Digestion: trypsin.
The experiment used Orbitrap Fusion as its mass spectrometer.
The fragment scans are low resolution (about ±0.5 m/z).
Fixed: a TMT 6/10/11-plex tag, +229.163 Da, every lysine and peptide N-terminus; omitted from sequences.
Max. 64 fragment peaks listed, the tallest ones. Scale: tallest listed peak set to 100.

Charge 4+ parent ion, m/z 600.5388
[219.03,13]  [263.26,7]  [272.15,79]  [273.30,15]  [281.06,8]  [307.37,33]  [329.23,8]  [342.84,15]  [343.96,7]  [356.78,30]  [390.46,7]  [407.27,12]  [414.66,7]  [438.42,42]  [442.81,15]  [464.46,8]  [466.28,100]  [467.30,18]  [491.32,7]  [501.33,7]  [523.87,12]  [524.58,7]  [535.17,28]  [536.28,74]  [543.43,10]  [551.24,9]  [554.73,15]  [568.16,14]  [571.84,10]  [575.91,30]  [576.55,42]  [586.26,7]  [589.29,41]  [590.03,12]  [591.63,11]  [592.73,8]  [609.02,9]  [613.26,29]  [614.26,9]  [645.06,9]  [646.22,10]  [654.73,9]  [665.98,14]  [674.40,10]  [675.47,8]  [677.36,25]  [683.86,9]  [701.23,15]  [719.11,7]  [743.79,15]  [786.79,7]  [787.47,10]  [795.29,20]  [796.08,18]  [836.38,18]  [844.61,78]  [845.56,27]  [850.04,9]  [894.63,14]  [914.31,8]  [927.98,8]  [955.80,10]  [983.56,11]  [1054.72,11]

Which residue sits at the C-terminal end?
Arginine, R.

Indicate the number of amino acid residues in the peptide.
18 residues in total.

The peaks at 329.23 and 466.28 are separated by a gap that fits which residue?
The gap equals 137.05 and corresponds to histidine (H), which has a residue mass of 137.06.

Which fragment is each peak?
y2 +PR at 272.15 | y4 +PS[Phospho] at 536.28 | y7 +PNS[Phospho] at 914.31 | y13²⁺ at 786.79 | y14²⁺ +D at 844.61 | b1 +V at 329.23 | b2 +H at 466.28 | b3 +F at 613.26 | b3²⁺ at 307.37 | b4²⁺ +V at 356.78 | b6²⁺ +DG at 442.81 | b9²⁺ +ANF at 609.02 | b11²⁺ +LR at 743.79 | y6-H3PO4 at 719.11 | y9-H3PO4²⁺ at 543.43 | b2 M+1 at 467.30 | b3 M+1 at 614.26

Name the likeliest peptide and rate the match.
VHFVDGANFLRPNS[Phospho]PS[Phospho]PR, near certain, 99%

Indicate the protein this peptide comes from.
Multifunctional protein r (r, P05990), residues 1870 to 1887.